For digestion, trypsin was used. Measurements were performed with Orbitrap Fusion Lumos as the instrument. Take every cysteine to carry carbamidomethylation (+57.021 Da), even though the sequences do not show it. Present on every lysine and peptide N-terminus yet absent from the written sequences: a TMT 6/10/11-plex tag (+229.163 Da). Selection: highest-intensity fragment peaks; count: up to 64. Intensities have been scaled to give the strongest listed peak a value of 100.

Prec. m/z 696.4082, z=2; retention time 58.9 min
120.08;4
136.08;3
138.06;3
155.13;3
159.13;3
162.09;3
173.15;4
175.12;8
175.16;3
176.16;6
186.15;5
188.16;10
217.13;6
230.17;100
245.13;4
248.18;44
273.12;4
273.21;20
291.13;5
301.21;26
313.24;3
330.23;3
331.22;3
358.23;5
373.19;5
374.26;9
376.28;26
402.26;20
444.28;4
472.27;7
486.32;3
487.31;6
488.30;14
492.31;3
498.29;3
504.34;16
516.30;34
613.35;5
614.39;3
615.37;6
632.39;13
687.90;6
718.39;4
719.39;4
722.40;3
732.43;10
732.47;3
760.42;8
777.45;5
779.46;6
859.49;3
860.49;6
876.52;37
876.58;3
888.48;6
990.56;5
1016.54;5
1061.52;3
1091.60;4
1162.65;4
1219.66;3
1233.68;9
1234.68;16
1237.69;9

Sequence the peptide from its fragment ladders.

Charge 2+ and m/z 696.4082 put the neutral mass of the precursor at 1390.802 Da.

The y series goes from the C-terminus, and its starting value is water plus a proton (19.018):
y1 376.28: +357.26 = K(+229.16)
y2 504.34: +128.06 = Q
y3 632.39: +128.05 = Q
y4 779.46: +147.07 = F
y5 876.52: +97.06 = P
y6 990.56: +114.04 = N
y7 1091.60: +101.04 = T
What is left from the last y ion to MH+: 300.21 = A with the terminal +229.16

b ions read from the N-terminal end; the starting point is a proton (1.007):
b1 301.21: +300.20 = A with the terminal +229.16
b2 402.26: +101.05 = T
b3 516.30: +114.04 = N
b4 613.35: +97.05 = P
b5 760.42: +147.07 = F
b6 888.48: +128.06 = Q
b7 1016.54: +128.06 = Q
Step from the final b ion to the whole peptide (MH+ - H2O): 357.26 = K(+229.16)

The matching peptide is ATNPFQQK; 1390.797 Da is its calculated mass.

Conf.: near certain
Ion assignments: y1 376.28 | y2 504.34 | y3 632.39 | y4 779.46 | y5 876.52 | y6 990.56 | y7 1091.60 | b1 301.21 | b2 402.26 | b3 516.30 | b4 613.35 | b5 760.42 | b6 888.48 | b7 1016.54 | y2-H2O 486.32 | y2-NH3 487.31 | y3-H2O 614.39 | y3-NH3 615.37 | y5-NH3 859.49 | b3-H2O 498.29 | a1 273.21 | a2 374.26 | a3 488.30 | a5 732.43 | a6 860.49 | p-NH3++ 687.90 | int(PF-CO) 217.13 | int(PF) 245.13 | int(PFQ) 373.19 | imm(F) 120.08 | intact tag 230.17